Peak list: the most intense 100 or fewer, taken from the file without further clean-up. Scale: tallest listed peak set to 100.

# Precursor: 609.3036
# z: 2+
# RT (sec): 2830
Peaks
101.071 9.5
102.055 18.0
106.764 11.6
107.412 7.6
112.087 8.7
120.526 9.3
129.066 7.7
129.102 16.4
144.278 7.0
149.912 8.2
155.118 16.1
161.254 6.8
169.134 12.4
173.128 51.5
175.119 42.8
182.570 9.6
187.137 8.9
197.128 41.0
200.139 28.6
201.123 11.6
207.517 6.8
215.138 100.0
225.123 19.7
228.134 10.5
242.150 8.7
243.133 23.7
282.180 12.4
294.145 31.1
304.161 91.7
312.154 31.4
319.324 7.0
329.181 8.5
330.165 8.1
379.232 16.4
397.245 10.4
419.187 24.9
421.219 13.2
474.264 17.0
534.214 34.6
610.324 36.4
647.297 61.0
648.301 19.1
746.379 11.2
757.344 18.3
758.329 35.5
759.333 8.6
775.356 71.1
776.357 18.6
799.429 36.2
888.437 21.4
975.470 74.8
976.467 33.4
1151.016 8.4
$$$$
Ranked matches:
1) ELSIQIDDER	almost certain, 99%
PTMs: none
Molecular formula: C50H84N14O21
Calculated monoisotopic mass: 1216.5935 Da
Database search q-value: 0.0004
From protein: Cingulin (Cgn, P59242)
Position in protein: 1072-1081
Protein's organism: Mus musculus
Stretches of unproven order: E1-L2
Fragment assignments: 175.119 -> y1 +R | 304.161 -> y2 +E | 419.187 -> y3 +D | 534.214 -> y4 +D | 647.297 -> y5 +I | 775.356 -> y6 +Q | 888.437 -> y7 +I | 975.470 -> y8 +S | 243.133 -> b2 +EL | 330.165 -> b3 +S | 757.344 -> y6-18 | 758.329 -> y6-17 | 225.123 -> b2-18 | 312.154 -> b3-18 | 102.055 -> a1 | 215.138 -> a2 | 173.128 -> int(LS-28) | 201.123 -> int(LS) | 242.150 -> int(IQ) | 329.181 -> int(SIQ) | 101.071 -> imm. Q | 112.087 -> imm. R-17 | 648.301 -> y5 13C | 759.333 -> y6-17 13C | 776.357 -> y6 13C | 976.467 -> y8 13C

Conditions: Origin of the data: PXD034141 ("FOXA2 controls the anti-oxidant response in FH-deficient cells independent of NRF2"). Sample: Mus musculus. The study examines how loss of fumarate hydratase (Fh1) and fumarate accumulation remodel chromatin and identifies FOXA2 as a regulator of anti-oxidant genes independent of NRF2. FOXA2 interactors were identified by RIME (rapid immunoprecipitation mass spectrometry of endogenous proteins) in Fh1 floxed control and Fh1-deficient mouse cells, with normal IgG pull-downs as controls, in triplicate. Sample conditions: strain: Fh1fl/fl cell line; material: cells; genotype: wild type (Fh1 floxed); time: 48 hours culture; extract: RIME immunoprecipitation, on-bead tryptic digest. Digestion was done with trypsin. Fragment spectra were generated by HCD and measured on Q Exactive HF.